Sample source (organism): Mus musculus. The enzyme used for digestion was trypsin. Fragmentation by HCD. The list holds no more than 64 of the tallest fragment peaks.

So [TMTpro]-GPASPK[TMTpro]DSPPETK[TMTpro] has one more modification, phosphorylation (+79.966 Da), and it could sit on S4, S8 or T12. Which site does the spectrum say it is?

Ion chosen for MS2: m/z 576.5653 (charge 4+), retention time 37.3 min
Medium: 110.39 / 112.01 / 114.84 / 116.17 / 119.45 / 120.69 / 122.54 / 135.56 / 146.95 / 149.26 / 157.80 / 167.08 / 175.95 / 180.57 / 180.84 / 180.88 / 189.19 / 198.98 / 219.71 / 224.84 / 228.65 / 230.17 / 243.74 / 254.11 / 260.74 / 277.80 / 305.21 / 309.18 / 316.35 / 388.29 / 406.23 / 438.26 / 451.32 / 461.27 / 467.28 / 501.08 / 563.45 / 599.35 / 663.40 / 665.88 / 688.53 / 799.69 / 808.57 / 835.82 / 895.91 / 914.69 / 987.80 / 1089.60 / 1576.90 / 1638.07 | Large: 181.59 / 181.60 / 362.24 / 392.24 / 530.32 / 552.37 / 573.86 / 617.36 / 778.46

The evidence from b6++ at 573.86 and b4 at 617.36 fits S8 and not S4. y5++ at 438.26, y2 at 552.37 and y4 at 778.46 can be explained by S8 but not by T12. S8 is the modified position, so the peptide reads [TMTpro]-GPASPK[TMTpro]DS[Phospho]PPETK[TMTpro].

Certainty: confident, 99%
Fragment matches:
573.86: b6++
778.46: y4
617.36: b4
552.37: y2
362.24: b1
530.32: b3
451.32: y1
665.88: b8-H3PO4++
438.26: y5++
599.35: b4-H2O
663.40: y3-H2O
305.21: tag ion